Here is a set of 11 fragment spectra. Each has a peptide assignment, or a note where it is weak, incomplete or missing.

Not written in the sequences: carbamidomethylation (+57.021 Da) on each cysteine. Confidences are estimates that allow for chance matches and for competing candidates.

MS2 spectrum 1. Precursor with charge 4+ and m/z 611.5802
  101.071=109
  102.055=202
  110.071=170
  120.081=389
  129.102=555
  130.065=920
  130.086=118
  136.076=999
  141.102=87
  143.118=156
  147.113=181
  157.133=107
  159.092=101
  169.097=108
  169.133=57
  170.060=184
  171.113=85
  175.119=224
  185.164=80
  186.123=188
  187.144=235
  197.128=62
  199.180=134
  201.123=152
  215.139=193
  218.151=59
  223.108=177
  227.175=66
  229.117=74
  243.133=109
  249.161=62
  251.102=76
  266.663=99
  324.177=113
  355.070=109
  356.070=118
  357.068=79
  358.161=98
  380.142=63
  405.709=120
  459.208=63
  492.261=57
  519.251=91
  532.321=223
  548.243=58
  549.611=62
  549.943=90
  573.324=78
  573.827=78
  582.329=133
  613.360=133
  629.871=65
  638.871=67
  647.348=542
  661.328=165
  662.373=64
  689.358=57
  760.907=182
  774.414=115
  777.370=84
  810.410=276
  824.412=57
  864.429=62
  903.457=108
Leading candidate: GKNVVHQLSVTLEDLYN[Deamidated]GATRK [strong, 90%]
Peak annotations: 101.071 (immonium Q), 102.055 (immonium E), 110.071 (immonium H), 129.102 (y1-H2O), 130.086 (y1-NH3), 136.076 (immonium Y), 147.113 (y1), 169.097 (b2-NH3), 186.123 (b2), 266.663 (y5^2), 324.177 (y6^2), 358.161 (internal LED), 405.709 (y7^2), 459.208 (internal TLED), 532.321 (y5), 573.324 (b11-H2O^2), 573.827 (b11-H2O^2+i), 582.329 (b11^2), 629.871 (b12-H2O^2), 638.871 (b12^2), 647.348 (y6), 760.907 (b14^2), 810.410 (y7)

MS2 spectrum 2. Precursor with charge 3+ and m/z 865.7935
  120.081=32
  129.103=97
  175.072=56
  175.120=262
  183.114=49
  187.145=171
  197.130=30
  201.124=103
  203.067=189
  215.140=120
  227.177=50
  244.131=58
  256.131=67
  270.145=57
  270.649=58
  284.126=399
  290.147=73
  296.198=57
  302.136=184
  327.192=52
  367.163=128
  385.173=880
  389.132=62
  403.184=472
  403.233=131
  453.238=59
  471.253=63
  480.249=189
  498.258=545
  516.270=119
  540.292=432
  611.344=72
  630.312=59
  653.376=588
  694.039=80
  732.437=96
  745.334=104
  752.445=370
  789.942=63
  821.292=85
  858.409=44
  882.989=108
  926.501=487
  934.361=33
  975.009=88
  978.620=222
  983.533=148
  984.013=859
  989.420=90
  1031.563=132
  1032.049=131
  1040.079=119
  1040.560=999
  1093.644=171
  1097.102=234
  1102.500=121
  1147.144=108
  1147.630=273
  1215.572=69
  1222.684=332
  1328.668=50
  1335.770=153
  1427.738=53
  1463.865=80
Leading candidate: DSVTILN[Deamidated]SGEDKIEDILVLHLDR [very strong, 99%]
Peak annotations: 175.072 (a2), 175.120 (y1), 183.114 (internal VT-H2O), 187.145 (internal TI-CO), 197.130 (internal TI-H2O), 201.124 (internal VT), 203.067 (b2), 215.140 (internal TI), 227.177 (internal IL), 244.131 (internal DK), 270.649 (y4^2), 284.126 (b3-H2O), 290.147 (y2), 302.136 (b3), 327.192 (y5^2), 385.173 (b4-H2O), 389.132 (internal N[Deamidated]SGE), 403.184 (b4), 403.233 (y3), 498.258 (b5-H2O), 516.270 (b5), 540.292 (y4), 611.344 (b6-H2O), 653.376 (y5), 732.437 (y12^2), 752.445 (y6), 882.989 (y15^2), 926.501 (y16^2), 975.009 (y17-H2O^2), 978.620 (y8), 984.013 (y17^2), 1032.049 (y18-NH3^2), 1040.560 (y18^2), 1093.644 (y9), 1097.102 (y19^2), 1147.630 (y20^2), 1222.684 (y10), 1335.770 (y11), 1463.865 (y12)

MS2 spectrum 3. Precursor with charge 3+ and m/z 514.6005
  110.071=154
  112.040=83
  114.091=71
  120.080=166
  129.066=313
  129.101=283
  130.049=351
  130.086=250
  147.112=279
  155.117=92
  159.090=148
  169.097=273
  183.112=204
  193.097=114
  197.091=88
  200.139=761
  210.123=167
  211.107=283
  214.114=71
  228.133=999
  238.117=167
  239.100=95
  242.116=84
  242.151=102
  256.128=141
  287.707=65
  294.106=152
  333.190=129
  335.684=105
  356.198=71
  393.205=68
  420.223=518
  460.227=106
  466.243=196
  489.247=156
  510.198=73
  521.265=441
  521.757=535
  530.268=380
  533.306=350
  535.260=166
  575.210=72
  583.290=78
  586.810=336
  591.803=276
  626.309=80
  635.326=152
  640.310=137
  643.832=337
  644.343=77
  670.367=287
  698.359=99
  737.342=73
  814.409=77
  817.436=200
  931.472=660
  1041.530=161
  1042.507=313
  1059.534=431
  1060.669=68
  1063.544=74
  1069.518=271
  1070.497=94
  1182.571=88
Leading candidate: [Acetyl]-NVNIQNFHISWK [very strong, 99%]
Peak annotations: 110.071 (immonium H), 120.080 (immonium F), 129.066 (a1), 129.101 (y1-H2O), 130.086 (y1-NH3), 147.112 (y1), 159.090 (immonium W), 228.133 (a2), 238.117 (b2-H2O), 239.100 (b2-NH3), 242.151 (internal IQ), 256.128 (b2), 333.190 (y2), 335.684 (y5^2), 420.223 (y3), 466.243 (y7^2), 521.265 (y8-H2O^2), 521.757 (y8-NH3^2), 530.268 (y8^2), 533.306 (y4), 586.810 (y9^2), 635.326 (y10-NH3^2), 643.832 (y10^2), 670.367 (y5), 817.436 (y6), 931.472 (y7), 1041.530 (y8-H2O), 1042.507 (y8-NH3), 1059.534 (y8)

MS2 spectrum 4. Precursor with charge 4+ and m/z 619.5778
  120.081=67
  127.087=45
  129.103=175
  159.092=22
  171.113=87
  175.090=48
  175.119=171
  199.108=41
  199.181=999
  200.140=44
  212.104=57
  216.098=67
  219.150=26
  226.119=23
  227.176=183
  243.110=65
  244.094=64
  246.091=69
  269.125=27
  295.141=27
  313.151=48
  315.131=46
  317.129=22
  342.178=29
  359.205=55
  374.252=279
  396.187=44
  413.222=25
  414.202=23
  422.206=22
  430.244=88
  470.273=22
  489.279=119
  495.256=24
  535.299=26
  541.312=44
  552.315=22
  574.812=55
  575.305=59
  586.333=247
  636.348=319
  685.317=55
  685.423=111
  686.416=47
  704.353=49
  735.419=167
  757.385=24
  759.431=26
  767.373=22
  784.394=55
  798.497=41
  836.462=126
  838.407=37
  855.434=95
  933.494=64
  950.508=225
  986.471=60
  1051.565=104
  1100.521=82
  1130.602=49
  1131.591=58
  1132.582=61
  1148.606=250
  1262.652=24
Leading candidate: LIGDAAKNQVAMNPTNTVFDAKR selected as M+1 [strong, 90%]
Peak annotations: 120.081 (immonium F), 171.113 (internal IG), 175.119 (y1), 199.108 (internal PT), 199.181 (a2), 200.140 (internal AK), 212.104 (internal NP), 216.098 (internal TN), 227.176 (b2), 243.110 (internal NQ), 244.094 (internal GDA), 246.091 (internal MN), 295.141 (internal NPT-H2O), 313.151 (internal NPT), 315.131 (internal GDAA), 317.129 (internal AMN), 342.178 (internal NQV), 359.205 (y6-H2O^2), 374.252 (y3), 414.202 (internal PTNT), 470.273 (internal KNQV), 489.279 (y4), 574.812 (y10^2), 636.348 (y5), 735.419 (y6), 836.462 (y7), 950.508 (y8), 1051.565 (y9), 1130.602 (y10-H2O), 1131.591 (y10-NH3), 1148.606 (y10), 1262.652 (y11)

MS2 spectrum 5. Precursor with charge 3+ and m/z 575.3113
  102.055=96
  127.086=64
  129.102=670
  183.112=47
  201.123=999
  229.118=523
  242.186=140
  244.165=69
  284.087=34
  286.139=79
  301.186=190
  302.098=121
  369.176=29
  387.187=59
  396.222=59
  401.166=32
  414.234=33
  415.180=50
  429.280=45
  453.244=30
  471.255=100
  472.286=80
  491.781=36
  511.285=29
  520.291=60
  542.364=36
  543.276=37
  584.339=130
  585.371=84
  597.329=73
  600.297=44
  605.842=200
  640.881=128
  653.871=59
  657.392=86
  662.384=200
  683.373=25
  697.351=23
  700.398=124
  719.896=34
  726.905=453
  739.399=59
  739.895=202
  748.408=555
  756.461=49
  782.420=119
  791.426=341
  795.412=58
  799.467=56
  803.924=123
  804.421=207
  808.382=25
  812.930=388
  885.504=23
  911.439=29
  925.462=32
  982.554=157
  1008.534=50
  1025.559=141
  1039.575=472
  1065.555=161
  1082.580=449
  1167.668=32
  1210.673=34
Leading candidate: VEGDLK[Carbamyl]GPEVDLKGPK [strong, 95%]; else VEGDLKGPEVDLK[Carbamyl]GPK [very weak, 5%]
Too few site-determining ions to place the modification firmly.
Peak annotations (best match): 102.055 (immonium E), 129.102 (y1-H2O), 201.123 (a2), 229.118 (b2), 242.186 (internal LK), 244.165 (y2), 284.087 (internal EGD-H2O), 286.139 (b3), 301.186 (y3), 302.098 (internal EGD), 401.166 (b4), 414.234 (internal DLKG), 415.180 (internal EGDL), 429.280 (y4), 491.781 (y9^2), 511.285 (y10-H2O^2), 520.291 (y10^2), 542.364 (y5), 597.329 (y11-NH3^2), 605.842 (y11^2), 653.871 (y12-NH3^2), 657.392 (y6), 662.384 (y12^2), 719.896 (y13^2), 739.399 (y14-H2O^2), 739.895 (y14-NH3^2), 748.408 (y14^2), 756.461 (y7), 803.924 (y15-H2O^2), 804.421 (y15-NH3^2), 812.930 (y15^2), 885.504 (y8), 982.554 (y9), 1039.575 (y10), 1210.673 (y11)

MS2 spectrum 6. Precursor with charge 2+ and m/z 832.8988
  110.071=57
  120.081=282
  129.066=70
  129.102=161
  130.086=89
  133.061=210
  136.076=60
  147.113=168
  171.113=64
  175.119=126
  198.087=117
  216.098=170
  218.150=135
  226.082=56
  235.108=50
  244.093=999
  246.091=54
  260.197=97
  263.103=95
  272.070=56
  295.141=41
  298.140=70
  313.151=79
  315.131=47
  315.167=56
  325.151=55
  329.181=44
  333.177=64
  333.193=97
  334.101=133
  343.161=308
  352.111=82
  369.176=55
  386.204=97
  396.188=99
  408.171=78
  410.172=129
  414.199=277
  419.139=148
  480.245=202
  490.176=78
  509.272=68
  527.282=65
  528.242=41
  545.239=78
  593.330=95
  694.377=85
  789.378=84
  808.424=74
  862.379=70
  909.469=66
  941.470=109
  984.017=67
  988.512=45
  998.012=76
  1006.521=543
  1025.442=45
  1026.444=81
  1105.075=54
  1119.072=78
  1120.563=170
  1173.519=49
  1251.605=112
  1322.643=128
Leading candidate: N[Deamidated]QVAMNPTNTIFDAK [moderate, 80%]; else NQ[Deamidated]VAMNPTNTIFDAK [very weak, 20%]
Too few site-determining ions to place the modification firmly.
Peak annotations (best match): 120.081 (immonium F), 129.102 (y1-H2O), 130.086 (y1-NH3), 147.113 (y1), 171.113 (internal VA), 216.098 (a2), 218.150 (y2), 226.082 (b2-H2O), 235.108 (internal FD-CO), 244.093 (b2), 246.091 (internal MN), 263.103 (internal FD), 295.141 (internal NPT-H2O), 313.151 (internal NPT), 315.167 (a3), 325.151 (b3-H2O), 329.181 (internal NTI), 333.177 (y3), 343.161 (b3), 386.204 (a4), 396.188 (b4-H2O), 414.199 (b4), 480.245 (y4), 527.282 (internal PTNTI), 545.239 (b5), 593.330 (y5), 694.377 (y6), 808.424 (y7), 909.469 (y8), 988.512 (y9-H2O), 1006.521 (y9), 1120.563 (y10), 1251.605 (y11), 1322.643 (y12)

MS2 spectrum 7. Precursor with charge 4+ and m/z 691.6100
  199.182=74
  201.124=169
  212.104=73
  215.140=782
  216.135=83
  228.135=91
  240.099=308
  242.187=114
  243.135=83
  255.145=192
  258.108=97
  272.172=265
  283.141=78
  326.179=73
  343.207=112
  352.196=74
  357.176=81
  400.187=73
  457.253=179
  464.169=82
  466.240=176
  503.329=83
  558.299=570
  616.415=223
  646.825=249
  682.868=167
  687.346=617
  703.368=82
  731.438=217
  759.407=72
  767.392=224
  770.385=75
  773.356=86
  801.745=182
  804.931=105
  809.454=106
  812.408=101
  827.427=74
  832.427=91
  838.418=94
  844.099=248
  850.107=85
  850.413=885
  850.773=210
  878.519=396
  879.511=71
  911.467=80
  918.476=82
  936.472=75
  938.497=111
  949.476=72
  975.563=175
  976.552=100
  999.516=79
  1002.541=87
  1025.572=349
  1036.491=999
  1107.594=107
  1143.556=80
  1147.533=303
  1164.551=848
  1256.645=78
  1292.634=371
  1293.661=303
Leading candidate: TLEQSNSKLEVQIKQWYETNAPR selected as M+1 [moderate, 80%]
Peak annotations: 215.140 (b2), 216.135 (internal SK), 228.135 (internal VQ), 240.099 (internal EQ-H2O), 242.187 (internal KL), 243.135 (internal LE), 255.145 (y2-NH3), 258.108 (internal EQ), 272.172 (y2), 283.141 (internal NAP), 326.179 (y3-NH3), 343.207 (y3), 357.176 (internal EVQ), 457.253 (y4), 558.299 (y5), 646.825 (y10^2), 687.346 (y6), 703.368 (y11^2), 767.392 (y12^2), 850.107 (y21^3), 850.413 (y7), 1036.491 (y8), 1147.533 (y9-NH3), 1164.551 (y9), 1292.634 (y10)

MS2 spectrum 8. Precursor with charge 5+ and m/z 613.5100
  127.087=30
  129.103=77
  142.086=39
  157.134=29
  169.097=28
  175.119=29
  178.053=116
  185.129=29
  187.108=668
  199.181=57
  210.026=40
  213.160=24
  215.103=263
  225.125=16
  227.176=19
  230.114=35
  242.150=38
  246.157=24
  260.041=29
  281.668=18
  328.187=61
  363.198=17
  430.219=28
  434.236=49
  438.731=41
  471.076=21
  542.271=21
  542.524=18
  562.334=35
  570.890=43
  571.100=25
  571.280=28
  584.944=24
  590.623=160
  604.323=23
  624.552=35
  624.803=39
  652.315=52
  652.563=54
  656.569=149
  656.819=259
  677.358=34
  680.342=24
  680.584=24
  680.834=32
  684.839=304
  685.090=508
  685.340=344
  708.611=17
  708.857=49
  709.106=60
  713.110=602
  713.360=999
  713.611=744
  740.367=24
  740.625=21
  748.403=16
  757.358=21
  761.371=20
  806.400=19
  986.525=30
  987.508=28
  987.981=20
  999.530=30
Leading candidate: DVLLQVDDERRNAEQYKDQADKASTR [strong, 90%]
Peak annotations: 175.119 (y1), 187.108 (a2), 215.103 (b2), 281.668 (y5^2), 328.187 (b3), 363.198 (y3), 430.219 (y8-NH3^2), 434.236 (y4), 438.731 (y8^2), 562.334 (y5), 677.358 (y6), 748.403 (y7), 761.371 (y13-H2O^2)

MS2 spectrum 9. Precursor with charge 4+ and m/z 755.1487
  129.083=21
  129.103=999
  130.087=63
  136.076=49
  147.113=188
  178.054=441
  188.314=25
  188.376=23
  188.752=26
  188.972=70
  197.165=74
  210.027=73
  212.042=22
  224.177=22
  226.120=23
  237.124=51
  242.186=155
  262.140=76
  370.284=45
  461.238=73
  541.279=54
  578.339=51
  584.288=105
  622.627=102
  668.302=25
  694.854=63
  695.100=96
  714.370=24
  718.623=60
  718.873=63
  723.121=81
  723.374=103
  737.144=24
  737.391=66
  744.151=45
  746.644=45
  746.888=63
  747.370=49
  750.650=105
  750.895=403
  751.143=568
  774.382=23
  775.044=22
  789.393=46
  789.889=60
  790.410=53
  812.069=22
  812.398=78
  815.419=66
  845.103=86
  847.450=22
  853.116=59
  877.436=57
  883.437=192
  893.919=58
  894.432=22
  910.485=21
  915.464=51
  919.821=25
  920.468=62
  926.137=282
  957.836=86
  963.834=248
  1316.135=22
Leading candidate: KLKDVLLQVDDERRNAEQYKDQADK [very strong, 99%]
Peak annotations: 129.103 (y1-H2O), 130.087 (y1-NH3), 136.076 (immonium Y), 147.113 (y1), 224.177 (b2-H2O), 242.186 (b2), 262.140 (y2), 370.284 (b3), 461.238 (y4), 541.279 (y13^3), 584.288 (y14^3), 622.627 (y15^3), 694.854 (y23^4), 695.100 (y23^4+i), 723.121 (y24^4), 723.374 (y24^4+i), 750.650 (parent-H2O^4), 750.895 (parent-NH3^4), 751.143 (parent-NH3^4+i), 774.382 (y19^3), 812.069 (y20^3), 845.103 (y21^3), 853.116 (b21^3), 883.437 (y22^3), 926.137 (y23^3), 957.836 (b24^3), 963.834 (y24^3), 1316.135 (y22-NH3^2)

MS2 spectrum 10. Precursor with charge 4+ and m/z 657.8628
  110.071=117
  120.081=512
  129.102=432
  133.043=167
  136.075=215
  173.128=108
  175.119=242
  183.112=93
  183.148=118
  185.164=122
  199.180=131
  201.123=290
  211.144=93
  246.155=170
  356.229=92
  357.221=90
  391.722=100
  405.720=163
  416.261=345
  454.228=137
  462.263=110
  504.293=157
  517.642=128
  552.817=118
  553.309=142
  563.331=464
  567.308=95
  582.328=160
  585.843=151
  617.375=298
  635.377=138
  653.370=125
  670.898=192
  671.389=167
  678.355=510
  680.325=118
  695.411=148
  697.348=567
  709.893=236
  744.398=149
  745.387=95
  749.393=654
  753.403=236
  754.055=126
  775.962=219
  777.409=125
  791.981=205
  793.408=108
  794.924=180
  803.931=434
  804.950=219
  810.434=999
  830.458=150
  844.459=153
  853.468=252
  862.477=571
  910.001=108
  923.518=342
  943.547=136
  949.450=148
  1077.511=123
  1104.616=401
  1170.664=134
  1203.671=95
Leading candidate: DLKPQN[Deamidated]LLISDTGELKLADFGLAR [moderate, 70%]; else DLKPQ[Deamidated]NLLISDTGELKLADFGLAR [very weak, 25%]
Too few site-determining ions to place the modification firmly.
Peak annotations (best match): 120.081 (immonium F), 175.119 (y1), 201.123 (a2), 246.155 (y2), 405.720 (b7^2), 416.261 (y4), 454.228 (internal PQN[Deamidated]L), 462.263 (b8^2), 563.331 (y5), 582.328 (b5), 678.355 (y6), 680.325 (b6-NH3), 697.348 (b6), 744.398 (y14-H2O^2), 749.393 (y7), 753.403 (y14^2), 793.408 (b7-NH3), 810.434 (b7), 844.459 (y8-H2O), 862.477 (y8), 910.001 (y17^2), 923.518 (b8)

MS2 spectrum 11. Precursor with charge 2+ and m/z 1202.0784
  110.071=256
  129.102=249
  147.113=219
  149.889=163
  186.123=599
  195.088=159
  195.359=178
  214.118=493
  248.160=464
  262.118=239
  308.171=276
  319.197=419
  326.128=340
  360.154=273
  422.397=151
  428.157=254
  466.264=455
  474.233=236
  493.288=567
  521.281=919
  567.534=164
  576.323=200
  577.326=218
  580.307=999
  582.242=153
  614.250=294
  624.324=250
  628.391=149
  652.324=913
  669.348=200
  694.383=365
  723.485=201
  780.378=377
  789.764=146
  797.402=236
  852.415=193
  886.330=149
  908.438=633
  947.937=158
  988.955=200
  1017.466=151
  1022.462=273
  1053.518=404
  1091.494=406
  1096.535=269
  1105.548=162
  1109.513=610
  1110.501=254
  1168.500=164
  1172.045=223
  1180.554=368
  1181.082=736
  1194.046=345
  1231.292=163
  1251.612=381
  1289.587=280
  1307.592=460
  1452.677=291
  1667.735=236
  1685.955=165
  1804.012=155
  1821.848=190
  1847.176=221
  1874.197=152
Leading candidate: NVLGHMQQGGSPTPFDR[Deamidated]NFATK [moderate, 80%]; else NVLGHMQQGGSPTPFDRN[Deamidated]FATK [very weak, 20%]
Too few site-determining ions to place the modification firmly.
Peak annotations (best match): 110.071 (immonium H), 129.102 (y1-H2O), 147.113 (y1), 186.123 (a2), 195.088 (internal GH), 214.118 (b2), 248.160 (y2), 262.118 (internal NF), 308.171 (internal LGH), 319.197 (y3), 326.128 (internal GHM), 360.154 (internal PFD), 466.264 (y4), 493.288 (a5), 521.281 (b5), 580.307 (y5), 624.324 (a6), 652.324 (b6), 780.378 (b7), 852.415 (y7), 908.438 (b8), 1091.494 (b11-H2O), 1096.535 (y9), 1109.513 (b11), 1180.554 (y10-NH3)

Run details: The sample originates from Homo sapiens. The digestion used trypsin. The technique used to fragment the peptides was HCD.